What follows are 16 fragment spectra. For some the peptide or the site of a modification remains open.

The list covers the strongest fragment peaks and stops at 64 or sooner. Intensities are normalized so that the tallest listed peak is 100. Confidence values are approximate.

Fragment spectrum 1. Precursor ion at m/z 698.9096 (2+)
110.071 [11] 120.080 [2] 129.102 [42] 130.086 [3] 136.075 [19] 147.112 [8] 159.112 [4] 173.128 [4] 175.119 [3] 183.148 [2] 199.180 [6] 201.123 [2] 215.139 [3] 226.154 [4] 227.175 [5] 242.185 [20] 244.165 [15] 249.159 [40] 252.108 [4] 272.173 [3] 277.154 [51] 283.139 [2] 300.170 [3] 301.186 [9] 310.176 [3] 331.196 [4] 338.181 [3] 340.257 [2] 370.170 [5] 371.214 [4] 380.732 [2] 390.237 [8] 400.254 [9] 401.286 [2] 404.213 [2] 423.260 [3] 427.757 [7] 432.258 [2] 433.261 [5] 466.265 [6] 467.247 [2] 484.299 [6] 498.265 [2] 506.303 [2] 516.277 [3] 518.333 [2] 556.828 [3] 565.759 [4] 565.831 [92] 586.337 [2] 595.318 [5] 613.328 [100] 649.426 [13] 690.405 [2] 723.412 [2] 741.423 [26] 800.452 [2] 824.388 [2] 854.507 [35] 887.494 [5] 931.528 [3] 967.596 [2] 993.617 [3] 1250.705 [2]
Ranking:
1) ILLTRPAVEAGEK 90%
Protein's organism: Vibrio cholerae
What each peak is: 129.102 y1-H2O, 130.086 y1-NH3, 147.112 y1, 199.180 a2, 227.175 b2, 340.257 b3, 404.213 y4, 1250.705 b12

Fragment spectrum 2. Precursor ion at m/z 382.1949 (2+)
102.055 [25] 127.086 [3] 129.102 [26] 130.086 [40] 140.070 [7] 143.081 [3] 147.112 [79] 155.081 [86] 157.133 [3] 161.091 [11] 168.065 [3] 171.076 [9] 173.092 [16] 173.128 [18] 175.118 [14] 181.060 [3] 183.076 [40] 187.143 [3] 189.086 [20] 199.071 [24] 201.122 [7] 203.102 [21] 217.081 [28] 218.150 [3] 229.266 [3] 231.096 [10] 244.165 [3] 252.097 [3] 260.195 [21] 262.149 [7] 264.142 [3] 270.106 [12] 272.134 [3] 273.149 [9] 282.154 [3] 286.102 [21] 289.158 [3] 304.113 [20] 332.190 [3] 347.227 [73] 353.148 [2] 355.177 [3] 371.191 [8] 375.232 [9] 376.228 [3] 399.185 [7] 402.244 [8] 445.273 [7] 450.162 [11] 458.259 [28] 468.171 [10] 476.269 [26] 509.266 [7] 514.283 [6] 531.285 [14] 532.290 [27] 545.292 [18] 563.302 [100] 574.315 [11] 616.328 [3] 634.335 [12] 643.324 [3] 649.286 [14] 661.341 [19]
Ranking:
1) EASESIK 99%
Protein's organism: Vibrio cholerae
What each peak is: 102.055 a1, 129.102 y1-H2O, 130.086 y1-NH3, 147.112 y1, 173.092 a2, 173.128 internal SI-CO, 183.076 b2-H2O, 189.086 internal SE-CO, 199.071 internal SE-H2O, 201.122 internal SI, 217.081 internal SE, 260.195 y2, 270.106 b3-H2O, 273.149 y5-H2O++, 282.154 y5++, 286.102 internal SES-H2O, 304.113 internal SES, 347.227 y3, 458.259 y4-H2O, 476.269 y4, 545.292 y5-H2O, 563.302 y5, 616.328 y6-H2O, 634.335 y6

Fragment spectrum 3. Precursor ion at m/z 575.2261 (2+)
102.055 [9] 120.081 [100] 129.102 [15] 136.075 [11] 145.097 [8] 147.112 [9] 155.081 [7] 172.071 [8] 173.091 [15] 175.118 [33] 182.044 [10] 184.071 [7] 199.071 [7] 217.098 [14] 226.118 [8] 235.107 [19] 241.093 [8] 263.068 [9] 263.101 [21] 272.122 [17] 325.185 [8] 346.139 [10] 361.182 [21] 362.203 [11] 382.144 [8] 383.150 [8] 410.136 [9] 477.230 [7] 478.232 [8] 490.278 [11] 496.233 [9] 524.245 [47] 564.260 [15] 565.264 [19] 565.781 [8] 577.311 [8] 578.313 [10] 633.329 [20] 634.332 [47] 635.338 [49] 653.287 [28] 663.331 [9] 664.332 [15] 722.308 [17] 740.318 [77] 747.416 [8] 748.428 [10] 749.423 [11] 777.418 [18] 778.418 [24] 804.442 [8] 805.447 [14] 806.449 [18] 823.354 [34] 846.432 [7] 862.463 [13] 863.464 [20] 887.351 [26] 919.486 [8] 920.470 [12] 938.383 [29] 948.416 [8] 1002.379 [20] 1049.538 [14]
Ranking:
1) FDM[+15.9949]SEYGER 90%
Protein's organism: Vibrio cholerae
What each peak is: 102.055 Imm-E, 120.081 Imm-F, 136.075 Imm-Y, 175.118 y1, 235.107 a2, 263.101 b2, 346.139 b3-CH4SO, 361.182 y3, 382.144 a3, 410.136 b3, 524.245 y4, 653.287 y5, 722.308 y6-H2O, 740.318 y6, 823.354 y7-CH4SO, 887.351 y7, 938.383 y8-CH4SO, 1002.379 y8

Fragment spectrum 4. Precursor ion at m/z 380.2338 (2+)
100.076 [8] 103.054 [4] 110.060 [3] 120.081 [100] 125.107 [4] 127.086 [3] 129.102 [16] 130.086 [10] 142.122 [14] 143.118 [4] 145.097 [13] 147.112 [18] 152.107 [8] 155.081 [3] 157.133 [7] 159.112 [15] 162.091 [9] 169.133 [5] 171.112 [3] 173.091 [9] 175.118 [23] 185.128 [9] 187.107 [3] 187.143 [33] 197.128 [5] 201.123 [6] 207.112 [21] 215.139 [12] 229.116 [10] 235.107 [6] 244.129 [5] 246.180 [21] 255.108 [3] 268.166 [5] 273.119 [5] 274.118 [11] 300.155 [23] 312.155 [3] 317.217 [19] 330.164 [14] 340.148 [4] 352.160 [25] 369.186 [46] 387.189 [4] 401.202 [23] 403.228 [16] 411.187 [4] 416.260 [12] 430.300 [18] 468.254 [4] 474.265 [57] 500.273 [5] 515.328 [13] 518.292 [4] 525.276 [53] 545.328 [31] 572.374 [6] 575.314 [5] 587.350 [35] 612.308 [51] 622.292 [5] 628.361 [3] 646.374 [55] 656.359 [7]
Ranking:
1) LTDIAVK 99%
Protein's organism: Vibrio cholerae
What each peak is: 129.102 y1-H2O, 130.086 y1-NH3, 147.112 y1, 187.143 a2, 197.128 b2-H2O, 215.139 b2, 246.180 y2, 300.155 internal DIA, 312.155 b3-H2O, 317.217 y3, 330.164 b3, 401.202 internal TDIA, 430.300 y4, 545.328 y5, 628.361 y6-H2O, 646.374 y6

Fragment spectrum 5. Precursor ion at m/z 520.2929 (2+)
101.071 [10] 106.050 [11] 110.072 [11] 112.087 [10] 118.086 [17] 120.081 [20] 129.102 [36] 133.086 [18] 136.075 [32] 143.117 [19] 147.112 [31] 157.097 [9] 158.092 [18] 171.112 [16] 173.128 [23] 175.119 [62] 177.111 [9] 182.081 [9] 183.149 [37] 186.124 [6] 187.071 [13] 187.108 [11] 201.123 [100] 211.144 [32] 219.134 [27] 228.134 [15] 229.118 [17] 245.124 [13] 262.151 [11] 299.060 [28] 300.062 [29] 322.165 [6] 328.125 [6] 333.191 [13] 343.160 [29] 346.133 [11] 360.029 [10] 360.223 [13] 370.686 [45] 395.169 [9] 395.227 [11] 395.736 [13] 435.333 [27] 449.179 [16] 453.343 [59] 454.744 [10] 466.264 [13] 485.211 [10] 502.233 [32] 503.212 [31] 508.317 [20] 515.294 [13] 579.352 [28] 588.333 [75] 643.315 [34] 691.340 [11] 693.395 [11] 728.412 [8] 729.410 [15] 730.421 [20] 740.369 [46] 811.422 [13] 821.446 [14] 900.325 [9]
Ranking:
1) LPPSLANQTV 99%
Protein's organism: Vibrio cholerae
What each peak is: 101.071 Imm-Q, 118.086 y1, 183.149 a2, 201.123 y2-H2O, 211.144 b2, 219.134 y2, 395.227 b4, 466.264 internal PPSLA, 508.317 b5, 579.352 b6, 693.395 b7, 811.422 y8-H2O, 821.446 b8

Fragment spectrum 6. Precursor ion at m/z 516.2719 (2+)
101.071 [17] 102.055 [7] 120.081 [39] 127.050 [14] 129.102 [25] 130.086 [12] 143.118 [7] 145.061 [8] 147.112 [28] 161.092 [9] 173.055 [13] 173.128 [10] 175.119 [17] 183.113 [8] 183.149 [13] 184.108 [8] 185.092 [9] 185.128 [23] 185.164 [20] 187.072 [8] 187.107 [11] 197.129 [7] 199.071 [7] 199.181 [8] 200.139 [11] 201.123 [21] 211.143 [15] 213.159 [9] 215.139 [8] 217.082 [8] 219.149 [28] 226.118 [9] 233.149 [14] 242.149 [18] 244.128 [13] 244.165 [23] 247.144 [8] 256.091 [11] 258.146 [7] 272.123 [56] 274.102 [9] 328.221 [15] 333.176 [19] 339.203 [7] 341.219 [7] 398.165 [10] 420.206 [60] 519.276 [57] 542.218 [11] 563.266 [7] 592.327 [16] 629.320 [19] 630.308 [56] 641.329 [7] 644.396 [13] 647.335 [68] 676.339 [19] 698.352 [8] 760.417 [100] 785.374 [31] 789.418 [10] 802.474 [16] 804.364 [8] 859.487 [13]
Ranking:
1) GDVLQVSGEK 99%
Protein's organism: Vibrio cholerae
What each peak is: 101.071 Imm-Q, 102.055 Imm-E, 129.102 y1-H2O, 130.086 y1-NH3, 145.061 a2, 147.112 y1, 173.055 b2, 185.164 internal VL-CO, 187.072 internal GE, 187.107 internal VS, 213.159 internal VL, 242.149 internal LQ, 244.128 a3, 256.091 internal SGE-H2O, 258.146 y2-H2O, 272.123 b3, 274.102 internal SGE, 333.176 y3, 341.219 internal VLQ, 420.206 y4, 519.276 y5, 629.320 y6-H2O, 630.308 y6-NH3, 647.335 y6, 760.417 y7, 859.487 y8

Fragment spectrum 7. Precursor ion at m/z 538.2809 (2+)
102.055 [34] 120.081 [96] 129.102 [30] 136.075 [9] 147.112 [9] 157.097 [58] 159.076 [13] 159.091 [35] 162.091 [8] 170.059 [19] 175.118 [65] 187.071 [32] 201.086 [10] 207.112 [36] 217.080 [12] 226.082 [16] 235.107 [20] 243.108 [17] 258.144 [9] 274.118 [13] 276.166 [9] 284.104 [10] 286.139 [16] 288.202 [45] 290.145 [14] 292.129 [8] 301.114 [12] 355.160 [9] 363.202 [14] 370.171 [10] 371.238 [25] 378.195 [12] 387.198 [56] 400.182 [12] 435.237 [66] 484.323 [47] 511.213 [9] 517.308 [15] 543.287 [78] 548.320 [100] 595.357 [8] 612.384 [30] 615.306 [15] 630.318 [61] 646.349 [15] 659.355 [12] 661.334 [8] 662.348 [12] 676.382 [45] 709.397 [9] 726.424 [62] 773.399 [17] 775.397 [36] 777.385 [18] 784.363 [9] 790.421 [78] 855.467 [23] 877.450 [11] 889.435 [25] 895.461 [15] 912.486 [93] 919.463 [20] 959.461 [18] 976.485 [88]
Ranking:
1) VGENQLM[+15.9949]LR 99%
Protein's organism: Vibrio cholerae
What each peak is: 102.055 Imm-E, 129.102 a2, 157.097 b2, 159.076 internal GE-CO, 175.118 y1, 187.071 internal GE, 243.108 internal NQ, 258.144 a3, 286.139 b3, 288.202 y2, 301.114 internal GEN, 371.238 y3-CH4SO, 387.198 y6-NH3++, 400.182 b4, 435.237 y3, 484.323 y4-CH4SO, 511.213 b5-NH3, 548.320 y4, 612.384 y5-CH4SO, 659.355 y5-NH3, 676.382 y5, 726.424 y6-CH4SO, 773.399 y6-NH3, 790.421 y6, 855.467 y7-CH4SO, 912.486 y8-CH4SO, 919.463 y7, 959.461 y8-NH3, 976.485 y8

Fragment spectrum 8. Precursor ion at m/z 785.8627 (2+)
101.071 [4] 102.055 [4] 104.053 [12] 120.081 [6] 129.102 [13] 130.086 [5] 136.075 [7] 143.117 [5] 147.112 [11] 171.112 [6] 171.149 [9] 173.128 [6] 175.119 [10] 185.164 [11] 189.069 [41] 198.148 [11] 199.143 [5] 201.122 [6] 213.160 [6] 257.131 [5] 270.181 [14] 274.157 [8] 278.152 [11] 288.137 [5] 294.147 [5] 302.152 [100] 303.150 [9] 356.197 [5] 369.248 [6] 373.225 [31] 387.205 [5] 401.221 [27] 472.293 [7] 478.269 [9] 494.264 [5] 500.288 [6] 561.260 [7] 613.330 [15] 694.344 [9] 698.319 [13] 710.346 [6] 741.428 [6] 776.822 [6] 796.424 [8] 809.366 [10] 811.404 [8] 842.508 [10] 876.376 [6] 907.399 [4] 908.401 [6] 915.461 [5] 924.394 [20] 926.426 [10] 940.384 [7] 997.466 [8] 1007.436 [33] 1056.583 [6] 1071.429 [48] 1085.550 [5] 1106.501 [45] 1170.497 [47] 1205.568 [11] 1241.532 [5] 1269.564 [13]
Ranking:
1) MGLVVM[+15.9949]DDSESIMK 98%
Protein's organism: Vibrio cholerae
What each peak is: 102.055 Imm-E, 104.053 Imm-M, 129.102 y1-H2O, 130.086 y1-NH3, 143.117 internal GL-CO, 147.112 y1, 171.112 internal GL, 171.149 internal VV-CO, 173.128 internal SI-CO, 185.164 internal LV-CO, 189.069 b2, 199.143 internal VV, 201.122 internal SI, 213.160 internal LV, 270.181 internal GLV, 274.157 a3, 278.152 y2, 302.152 b3, 369.248 internal GLVV, 373.225 y3-H2O, 401.221 b4, 472.293 a5, 478.269 y4, 500.288 b5, 694.344 y6, 809.366 y7, 924.394 y8, 1007.436 y9-CH4SO, 1071.429 y9, 1106.501 y10-CH4SO, 1170.497 y10, 1205.568 y11-CH4SO, 1269.564 y11

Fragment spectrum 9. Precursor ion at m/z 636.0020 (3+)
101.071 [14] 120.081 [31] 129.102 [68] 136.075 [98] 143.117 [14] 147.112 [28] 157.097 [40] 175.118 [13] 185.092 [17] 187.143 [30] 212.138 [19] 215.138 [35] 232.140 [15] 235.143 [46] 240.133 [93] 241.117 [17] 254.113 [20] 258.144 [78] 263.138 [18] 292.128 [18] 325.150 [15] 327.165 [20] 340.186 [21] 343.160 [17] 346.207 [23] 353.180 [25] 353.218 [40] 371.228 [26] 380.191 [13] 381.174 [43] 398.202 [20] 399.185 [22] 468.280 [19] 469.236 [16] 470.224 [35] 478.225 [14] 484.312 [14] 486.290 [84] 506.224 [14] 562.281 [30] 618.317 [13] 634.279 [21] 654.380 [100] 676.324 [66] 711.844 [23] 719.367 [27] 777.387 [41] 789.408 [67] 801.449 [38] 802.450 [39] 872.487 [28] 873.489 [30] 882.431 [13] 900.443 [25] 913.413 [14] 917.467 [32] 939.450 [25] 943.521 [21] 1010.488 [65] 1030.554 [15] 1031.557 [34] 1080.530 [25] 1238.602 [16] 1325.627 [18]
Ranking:
1) GVTLLPSSAYQLNSEAQK 99%
Protein's organism: Vibrio cholerae
What each peak is: 101.071 Imm-Q, 129.102 a2, 136.075 Imm-Y, 147.112 y1, 157.097 b2, 185.092 internal PS, 187.143 internal TL-CO, 215.138 internal TL, 240.133 b3-H2O, 258.144 b3, 292.128 internal YQ, 343.160 internal PSSA, 346.207 y3, 353.218 b4-H2O, 371.228 b4, 484.312 b5, 506.224 internal PSSAY, 562.281 y5, 634.279 internal PSSAYQ, 676.324 y6, 711.844 y13++, 789.408 y7, 900.443 y8-NH3, 917.467 y8, 1080.530 y9, 1238.602 y11, 1325.627 y12

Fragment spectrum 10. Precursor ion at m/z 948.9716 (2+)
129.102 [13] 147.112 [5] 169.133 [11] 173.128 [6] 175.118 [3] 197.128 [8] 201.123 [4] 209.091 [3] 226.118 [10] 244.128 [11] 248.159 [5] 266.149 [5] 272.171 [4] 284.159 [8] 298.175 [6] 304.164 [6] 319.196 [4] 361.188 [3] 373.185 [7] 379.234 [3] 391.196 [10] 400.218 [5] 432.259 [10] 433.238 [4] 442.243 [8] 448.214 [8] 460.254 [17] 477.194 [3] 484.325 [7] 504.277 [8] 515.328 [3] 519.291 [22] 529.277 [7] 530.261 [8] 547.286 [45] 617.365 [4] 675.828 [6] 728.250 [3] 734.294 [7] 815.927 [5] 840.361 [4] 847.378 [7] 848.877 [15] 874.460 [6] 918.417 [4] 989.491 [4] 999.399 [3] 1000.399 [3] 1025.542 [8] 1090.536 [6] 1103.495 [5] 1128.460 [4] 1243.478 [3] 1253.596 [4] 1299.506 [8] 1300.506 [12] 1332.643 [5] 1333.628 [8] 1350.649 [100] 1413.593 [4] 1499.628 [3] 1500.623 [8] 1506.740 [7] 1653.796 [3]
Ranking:
1) DKFGVPYTDEQIANATK 99%
Protein's organism: Vibrio cholerae
What each peak is: 129.102 y1-H2O, 147.112 y1, 169.133 internal VP-CO, 197.128 internal VP, 226.118 b2-H2O, 244.128 b2, 248.159 y2, 304.164 internal FGV, 319.196 y3, 373.185 b3-H2O, 391.196 b3, 432.259 internal KFGV, 433.238 y4, 448.214 b4, 477.194 internal PYTD, 504.277 y5, 519.291 a5, 529.277 b5-H2O, 530.261 b5-NH3, 547.286 b5, 617.365 y6, 675.828 y12++, 734.294 internal PYTDEQ, 874.460 y8, 989.491 y9, 1090.536 y10, 1253.596 y11, 1332.643 y12-H2O, 1333.628 y12-NH3, 1350.649 y12, 1506.740 y14, 1653.796 y15

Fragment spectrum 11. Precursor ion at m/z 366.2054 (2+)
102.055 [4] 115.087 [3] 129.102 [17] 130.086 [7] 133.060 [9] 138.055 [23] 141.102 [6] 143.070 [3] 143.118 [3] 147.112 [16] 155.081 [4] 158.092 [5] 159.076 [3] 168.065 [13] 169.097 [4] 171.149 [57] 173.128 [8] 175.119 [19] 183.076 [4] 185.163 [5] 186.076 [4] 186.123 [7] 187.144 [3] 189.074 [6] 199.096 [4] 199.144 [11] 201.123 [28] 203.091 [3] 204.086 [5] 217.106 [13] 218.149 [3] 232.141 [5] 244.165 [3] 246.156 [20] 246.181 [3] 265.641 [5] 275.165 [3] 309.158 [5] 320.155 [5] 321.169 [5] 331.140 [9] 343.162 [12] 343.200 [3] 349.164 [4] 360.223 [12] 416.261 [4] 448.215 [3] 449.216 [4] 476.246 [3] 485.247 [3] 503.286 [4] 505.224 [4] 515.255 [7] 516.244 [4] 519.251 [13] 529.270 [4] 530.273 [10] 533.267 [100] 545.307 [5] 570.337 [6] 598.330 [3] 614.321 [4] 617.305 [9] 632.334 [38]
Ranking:
1) VVGTEAR 99%
Protein's organism: Vibrio cholerae
What each peak is: 102.055 Imm-E, 158.092 y1-NH3, 159.076 internal GT, 171.149 a2, 175.119 y1, 199.144 b2, 246.156 y2, 476.246 y4, 515.255 y5-H2O, 516.244 y5-NH3, 533.267 y5, 614.321 y6-H2O, 632.334 y6

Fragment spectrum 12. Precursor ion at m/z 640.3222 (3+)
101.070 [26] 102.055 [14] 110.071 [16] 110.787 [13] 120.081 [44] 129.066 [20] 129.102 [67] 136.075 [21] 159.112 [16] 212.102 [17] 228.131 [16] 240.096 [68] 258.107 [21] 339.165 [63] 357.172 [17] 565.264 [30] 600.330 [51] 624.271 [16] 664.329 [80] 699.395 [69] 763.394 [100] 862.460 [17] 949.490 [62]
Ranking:
1) EQVQGQQTASVVVEM[+15.9949]AAK 90%
Protein's organism: Vibrio cholerae
What each peak is: 101.070 Imm-Q, 102.055 a1, 129.102 y1-H2O, 228.131 internal QV, 240.096 b2-H2O, 258.107 b2, 339.165 b3-H2O, 357.172 b3, 565.264 y5, 600.330 y6-CH4SO, 664.329 y6, 699.395 y7-CH4SO, 763.394 y7, 862.460 y8, 949.490 y9

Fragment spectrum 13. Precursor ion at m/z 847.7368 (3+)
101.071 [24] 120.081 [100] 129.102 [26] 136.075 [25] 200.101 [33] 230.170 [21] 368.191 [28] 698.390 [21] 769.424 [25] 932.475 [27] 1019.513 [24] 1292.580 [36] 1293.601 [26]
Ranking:
1) AQSVLMDQTFQSGESYAFQLYK 60%
What each peak is: 101.071 Imm-Q, 120.081 Imm-F, 129.102 y1-H2O, 136.075 Imm-Y, 200.101 b2, 368.191 b4-H2O, 698.390 y5, 769.424 y6, 932.475 y7, 1019.513 y8

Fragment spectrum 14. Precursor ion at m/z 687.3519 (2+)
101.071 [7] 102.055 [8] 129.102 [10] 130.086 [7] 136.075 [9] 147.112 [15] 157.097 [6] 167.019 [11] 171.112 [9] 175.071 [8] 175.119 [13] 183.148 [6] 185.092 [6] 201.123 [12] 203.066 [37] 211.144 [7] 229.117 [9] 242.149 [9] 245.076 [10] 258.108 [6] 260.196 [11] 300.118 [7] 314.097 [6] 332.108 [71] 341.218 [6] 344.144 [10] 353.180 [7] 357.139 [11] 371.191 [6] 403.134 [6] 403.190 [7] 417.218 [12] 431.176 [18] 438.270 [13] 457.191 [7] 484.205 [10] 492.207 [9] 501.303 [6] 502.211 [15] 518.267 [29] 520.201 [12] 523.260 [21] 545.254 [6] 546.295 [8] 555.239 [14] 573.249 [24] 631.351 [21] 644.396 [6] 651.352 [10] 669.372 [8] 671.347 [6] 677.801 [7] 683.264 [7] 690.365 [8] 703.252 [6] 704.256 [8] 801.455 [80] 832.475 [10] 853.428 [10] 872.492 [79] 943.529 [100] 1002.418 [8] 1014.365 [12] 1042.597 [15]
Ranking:
1) SDEVAAIGITNQR 99%
Protein's organism: Vibrio cholerae
What each peak is: 101.071 Imm-Q, 102.055 Imm-E, 171.112 internal VA, 175.071 a2, 175.119 y1, 201.123 internal EV-CO, 203.066 b2, 229.117 internal EV, 242.149 internal VAA, 245.076 internal DE, 314.097 b3-H2O, 332.108 b3, 344.144 internal DEV, 371.191 internal EVAA, 417.218 y3, 431.176 b4, 484.205 b5-H2O, 502.211 b5, 518.267 y4, 545.254 a6, 555.239 b6-H2O, 573.249 b6, 631.351 y5, 671.347 y6-NH3, 801.455 y7, 872.492 y8, 943.529 y9, 1042.597 y10

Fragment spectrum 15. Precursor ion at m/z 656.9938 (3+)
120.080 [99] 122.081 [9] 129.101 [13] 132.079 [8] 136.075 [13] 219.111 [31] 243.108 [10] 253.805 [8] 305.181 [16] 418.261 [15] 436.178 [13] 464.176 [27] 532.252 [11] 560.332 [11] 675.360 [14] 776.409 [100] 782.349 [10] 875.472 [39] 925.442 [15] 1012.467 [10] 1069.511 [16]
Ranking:
1) DSNFVAFANQVTDAALASK 90%
Protein's organism: Vibrio cholerae
What each peak is: 120.080 Imm-F, 129.101 y1-H2O, 219.111 internal AF, 243.108 internal NQ, 305.181 y3, 418.261 y4, 436.178 a4, 464.176 b4, 560.332 y6, 675.360 y7, 776.409 y8, 875.472 y9

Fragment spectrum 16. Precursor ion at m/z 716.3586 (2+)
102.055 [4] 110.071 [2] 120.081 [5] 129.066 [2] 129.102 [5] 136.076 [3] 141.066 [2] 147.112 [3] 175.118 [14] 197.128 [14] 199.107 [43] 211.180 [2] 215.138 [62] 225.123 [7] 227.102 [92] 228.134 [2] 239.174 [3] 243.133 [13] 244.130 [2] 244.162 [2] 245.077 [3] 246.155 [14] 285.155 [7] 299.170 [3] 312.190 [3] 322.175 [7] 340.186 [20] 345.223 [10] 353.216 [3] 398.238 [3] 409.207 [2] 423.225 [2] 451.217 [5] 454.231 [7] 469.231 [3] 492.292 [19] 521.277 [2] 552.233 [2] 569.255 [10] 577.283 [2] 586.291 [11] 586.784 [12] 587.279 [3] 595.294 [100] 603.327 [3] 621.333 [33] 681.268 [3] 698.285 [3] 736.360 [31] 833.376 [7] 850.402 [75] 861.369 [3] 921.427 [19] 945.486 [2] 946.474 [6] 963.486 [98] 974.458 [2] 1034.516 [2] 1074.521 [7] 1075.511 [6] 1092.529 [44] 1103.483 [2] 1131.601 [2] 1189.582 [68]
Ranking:
1) ELPELNDEFVAR 99%
Protein's organism: Vibrio cholerae
What each peak is: 102.055 a1, 120.081 Imm-F, 175.118 y1, 199.107 internal PE-CO, 215.138 a2, 225.123 b2-H2O, 227.102 internal PE, 228.134 internal LN, 243.133 b2, 245.077 internal DE, 246.155 y2, 312.190 a3, 322.175 b3-H2O, 340.186 b3, 345.223 y3, 451.217 b4-H2O, 454.231 internal PELN, 469.231 b4, 492.292 y4, 569.255 internal PELND, 586.291 y10-H2O++, 586.784 y10-NH3++, 595.294 y10++, 603.327 y5-H2O, 621.333 y5, 736.360 y6, 833.376 y7-NH3, 850.402 y7, 963.486 y8, 1074.521 y9-H2O, 1075.511 y9-NH3, 1092.529 y9, 1189.582 y10

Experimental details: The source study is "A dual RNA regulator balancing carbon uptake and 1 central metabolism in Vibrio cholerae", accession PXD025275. Material from Vibrio cholerae O1 biovar El Tor str. N16961 was analysed. Co-immunoprecipitation proteomics to identify proteins binding the small protein VcdP in Vibrio cholerae. Wild-type cells carrying an empty vector control or a SPA-tagged VcdP over-expression plasmid were pulled down with anti-FLAG antibody, in three replicates each. Experimental condition: material: cell lysate immunoprecipitate; genotype: wild type with SPA-tagged vcdP over-expression plasmid; treatment: anti-FLAG pull-down; medium: LB; time: mid-log phase. Proteolysis: trypsin. The spectra come from Q Exactive Plus, and fragmentation was by HCD.